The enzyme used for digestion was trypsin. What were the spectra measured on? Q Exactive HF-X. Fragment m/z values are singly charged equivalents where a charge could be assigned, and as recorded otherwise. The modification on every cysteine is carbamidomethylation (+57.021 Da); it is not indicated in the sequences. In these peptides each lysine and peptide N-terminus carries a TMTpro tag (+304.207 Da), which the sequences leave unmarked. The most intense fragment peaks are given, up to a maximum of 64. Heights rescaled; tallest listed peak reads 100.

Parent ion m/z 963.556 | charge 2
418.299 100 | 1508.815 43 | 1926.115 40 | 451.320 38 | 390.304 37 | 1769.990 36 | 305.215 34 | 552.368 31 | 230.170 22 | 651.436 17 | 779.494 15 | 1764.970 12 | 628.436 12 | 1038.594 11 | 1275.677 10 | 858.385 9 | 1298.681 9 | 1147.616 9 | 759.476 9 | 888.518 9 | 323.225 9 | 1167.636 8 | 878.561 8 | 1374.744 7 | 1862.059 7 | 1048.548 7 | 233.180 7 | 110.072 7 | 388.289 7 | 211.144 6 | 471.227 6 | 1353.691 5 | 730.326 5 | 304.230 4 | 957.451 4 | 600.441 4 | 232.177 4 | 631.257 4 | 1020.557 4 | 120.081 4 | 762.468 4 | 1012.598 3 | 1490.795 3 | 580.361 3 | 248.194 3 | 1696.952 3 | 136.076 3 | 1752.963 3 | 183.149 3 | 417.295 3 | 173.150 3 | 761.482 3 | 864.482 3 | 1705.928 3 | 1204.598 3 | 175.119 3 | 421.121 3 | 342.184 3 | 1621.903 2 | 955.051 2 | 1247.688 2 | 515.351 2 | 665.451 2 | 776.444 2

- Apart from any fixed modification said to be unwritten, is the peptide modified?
  No modifications to list.

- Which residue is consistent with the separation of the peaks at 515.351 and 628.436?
  With a residue mass of 113.084, leucine or isoleucine (L/I) matches the gap of 113.085.

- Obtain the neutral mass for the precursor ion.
  A neutral mass of 1925.097 Da follows from (m/z − 1.00728) × 2.

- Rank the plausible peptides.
  * LPLMECVQVTK - 99%

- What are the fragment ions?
  451.320 = y1 | 552.368 = y2 | 651.436 = y3 | 779.494 = y4 | 878.561 = y5 | 1038.594 = y6 | 1167.636 = y7 | 1298.681 = y8 | 1508.815 = y10 | 418.299 = b1 | 515.351 = b2 | 628.436 = b3 | 759.476 = b4 | 888.518 = b5 | 1048.548 = b6 | 1147.616 = b7 | 1275.677 = b8 | 1374.744 = b9 | 761.482 = y4-18 | 762.468 = y4-17 | 1490.795 = y10-18 | 390.304 = a1 | 600.441 = a3 | 1020.557 = a6 | 1247.688 = a8 | 955.051 = p-17^2 | 1926.115 = p | 183.149 = int PL-28 | 211.144 = int PL | 342.184 = int PLM | 421.121 = int MEC | 471.227 = int PLME | 631.257 = int PLMEC | 730.326 = int PLMECV | 305.215 = cleaved tag